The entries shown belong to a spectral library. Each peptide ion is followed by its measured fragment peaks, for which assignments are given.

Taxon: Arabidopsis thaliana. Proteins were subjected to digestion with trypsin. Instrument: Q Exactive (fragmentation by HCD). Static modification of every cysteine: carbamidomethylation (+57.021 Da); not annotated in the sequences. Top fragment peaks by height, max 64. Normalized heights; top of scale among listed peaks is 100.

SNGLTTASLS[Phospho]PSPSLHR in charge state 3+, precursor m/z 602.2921
157.061(24); 157.098(10) = int(PS-CO); 174.087(14) = a2; 175.119(24) = y1; 185.056(23) = b2-NH3; 185.092(18) = int(PS); 202.082(93) = b2; 203.103(13) = int(TT)
215.139(13) = int(LT); 219.150(14); 226.251(76); 240.134(11); 256.130(10); 259.104(85) = b3; 305.177(40) = y5^2; 309.156(11)
312.178(11) = y2; 326.183(11); 327.166(83); 344.193(23) = a4; 355.162(10) = b4-NH3; 372.188(16) = b4; 397.219(34) = y7^2; 431.730(34) = y8-H3PO4^2
456.209(11) = b5-NH3; 488.273(21) = y9-H3PO4^2; 502.955(11); 531.788(30) = y10-H3PO4^2; 536.297(18); 543.297(35); 543.548(46); 551.949(18)
553.323(43); 554.316(15); 557.957(14); 563.628(29); 567.307(49) = y11-H3PO4^2; 580.776(27) = y10^2; 596.288(21) = prec-H2O^3; 609.348(72) = y5
616.296(22) = y11^2; 617.831(45) = y12-H3PO4^2; 649.690(15); 659.351(15); 666.820(35) = y12^2; 668.354(100) = y13-H3PO4^2; 674.291(30); 682.422(19)
696.380(20) = y6; 708.340(12) = y13-H2O^2; 717.343(98) = y13^2; 724.899(10) = y14-H3PO4^2; 725.400(11) = y14-H3PO4^2 iso1; 752.341(14); 753.409(28) = y15-H3PO4^2; 753.910(39) = y15-H3PO4^2 iso1
773.887(10) = y14^2; 793.432(77) = y7; 802.395(57) = y15^2; 862.453(12) = y8-H3PO4; 960.431(19) = y8; 975.539(14) = y9-H3PO4; 1062.568(24) = y10-H3PO4; 1133.603(11) = y11-H3PO4
Match confidence: 0.99

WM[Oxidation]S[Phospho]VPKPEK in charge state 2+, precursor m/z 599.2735
129.102(15) = y1-H2O; 130.086(5) = y1-NH3; 132.081(6); 147.113(14) = y1; 159.092(51) = immonium W; 170.060(10); 171.113(3); 173.128(9)
199.108(5) = int(PE-CO); 201.123(6); 216.123(9); 226.155(21) = int(PK); 226.245(12); 227.103(7) = int(PE); 244.166(3); 253.097(40)
270.124(8) = b2-CH4SO; 276.155(4) = y2; 298.201(3); 317.095(4); 334.122(21) = b2; 355.198(5) = y3-H2O; 373.208(55) = y3; 383.727(7) = y7-H3PO4^2
403.144(9) = b3-H3PO4; 444.235(5); 450.200(8); 452.250(3) = int(PKPE); 457.244(7) = y8-H3PO4^2; 474.216(6); 476.233(6); 485.185(6)
500.765(3); 501.121(6) = b3; 501.309(5) = y4; 502.212(45) = b4-H3PO4; 509.771(15); 518.285(17); 532.765(3); 541.278(4)
541.771(35); 549.761(3); 550.285(100) = prec-H3PO4^2; 558.761(6); 559.289(3); 567.273(18) = prec-CH4SO^2; 580.345(8) = y5-H2O; 590.265(7) = prec-H2O^2
590.760(39) = prec-NH3^2; 610.356(3); 683.303(5); 697.425(9) = y6; 749.418(9); 766.446(26) = y7-H3PO4; 825.338(4) = b6; 857.389(3)
864.423(22) = y7; 899.396(4); 913.481(15) = y8-H3PO4; 941.476(4); 953.455(3) = b8-H3PO4; 997.371(4); 998.403(4); 1011.456(6) = y8
Match confidence: 0.99

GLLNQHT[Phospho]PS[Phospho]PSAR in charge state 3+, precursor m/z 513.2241
171.113(60) = b2; 175.119(15) = y1; 199.180(6); 215.624(14) = y4^2; 226.245(39); 228.134(9) = int(LN); 239.176(8); 243.109(6) = int(NQ)
246.156(6) = y2; 284.197(12) = b3; 333.189(6) = y3; 347.650(20) = y6^2; 380.167(6) = int(NQH); 389.167(6) = y7-H3PO4^2; 391.204(8); 408.710(13)
418.188(10); 420.674(8); 423.862(46); 430.241(93) = y4; 447.905(6); 456.521(27) = y11^3; 457.697(22) = y8-H3PO4^2; 461.557(7)
463.205(11); 463.687(6); 464.229(7); 474.889(15); 480.564(50) = prec-H3PO4^3; 493.251(6) = int(LNQH); 505.727(9) = b9-H3PO4^2; 506.686(17) = y8^2
521.249(7); 521.725(8) = y9-H3PO4^2; 527.257(6); 529.759(21); 561.229(10); 561.719(12); 562.202(18) = y9-NH3^2; 570.235(17)
576.288(23); 577.786(7); 578.295(7); 578.748(75) = y10-H3PO4^2; 584.232(16); 586.301(36); 595.305(8); 596.315(59) = y6-H3PO4
610.716(8); 619.223(12) = y10-NH3^2; 626.283(6); 626.779(18); 627.736(59) = y10^2; 635.290(100) = y11-H3PO4^2; 640.775(8); 675.771(8) = y11-NH3^2
679.352(12); 684.279(66) = y11^2; 694.292(25) = y6; 727.255(10); 746.394(7) = b7-H3PO4; 777.329(14) = y7-H3PO4; 840.341(13); 914.387(7) = y8-H3PO4
Match confidence: 0.99